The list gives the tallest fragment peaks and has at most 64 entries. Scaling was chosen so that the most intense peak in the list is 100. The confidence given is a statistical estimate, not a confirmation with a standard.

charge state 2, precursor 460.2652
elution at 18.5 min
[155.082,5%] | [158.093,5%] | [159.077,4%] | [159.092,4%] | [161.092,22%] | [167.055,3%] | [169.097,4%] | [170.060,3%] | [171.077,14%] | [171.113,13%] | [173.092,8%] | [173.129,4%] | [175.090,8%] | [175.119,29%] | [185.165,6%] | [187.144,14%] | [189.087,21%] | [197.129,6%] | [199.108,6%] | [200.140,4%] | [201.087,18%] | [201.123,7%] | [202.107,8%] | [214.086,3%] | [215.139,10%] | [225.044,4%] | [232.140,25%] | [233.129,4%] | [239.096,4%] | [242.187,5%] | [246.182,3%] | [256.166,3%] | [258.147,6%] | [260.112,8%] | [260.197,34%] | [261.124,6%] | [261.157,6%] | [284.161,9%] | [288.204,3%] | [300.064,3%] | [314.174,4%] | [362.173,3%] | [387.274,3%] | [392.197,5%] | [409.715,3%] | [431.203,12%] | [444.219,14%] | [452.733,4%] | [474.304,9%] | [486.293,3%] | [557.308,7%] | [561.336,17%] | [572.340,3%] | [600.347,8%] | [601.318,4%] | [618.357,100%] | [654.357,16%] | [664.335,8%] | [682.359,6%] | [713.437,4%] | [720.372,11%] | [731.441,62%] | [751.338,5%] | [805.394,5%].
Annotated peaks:
* 175.12 = y1 +R
* 387.27 = y3 +LV
* 474.30 = y4 +S
* 561.34 = y5 +S
* 618.36 = y6 +G
* 731.44 = y7 +L
* 189.09 = b2 +ST
* 158.09 = y1-NH3
* 600.35 = y6-H2O
* 713.44 = y7-H2O
* 171.08 = b2-H2O
* 284.16 = b3-H2O
* 161.09 = a2
* 171.11 = int LG
* 173.13 = int SL-CO
* 187.14 = int TL-CO
* 197.13 = int TL-H2O
* 201.12 = int SL
* 215.14 = int TL
* 258.15 = int LGS
Likeliest peptide: STLGSSLVR - 99%
Formula: C38H70N12O14
Precursor mass error: +2.6 ppm
Precursor neutral mass: 918.516 Da
Order not fixed by the main ion series: S1-T2, L7-V8

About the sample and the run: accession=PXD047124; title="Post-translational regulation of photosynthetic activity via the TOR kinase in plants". Species: Nicotiana benthamiana. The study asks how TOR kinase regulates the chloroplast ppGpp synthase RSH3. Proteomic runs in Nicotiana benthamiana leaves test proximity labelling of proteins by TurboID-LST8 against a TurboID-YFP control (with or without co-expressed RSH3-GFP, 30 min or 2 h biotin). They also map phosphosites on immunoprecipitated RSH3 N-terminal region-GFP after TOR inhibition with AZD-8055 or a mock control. Conditions of this sample: material: leaf; treatment: biotin labelling; time: 30 min; extract: streptavidin enrichment of biotinylated proteins. Proteolytic enzyme: trypsin. The fragmentation method was HCD, and the measurements were made on Q Exactive.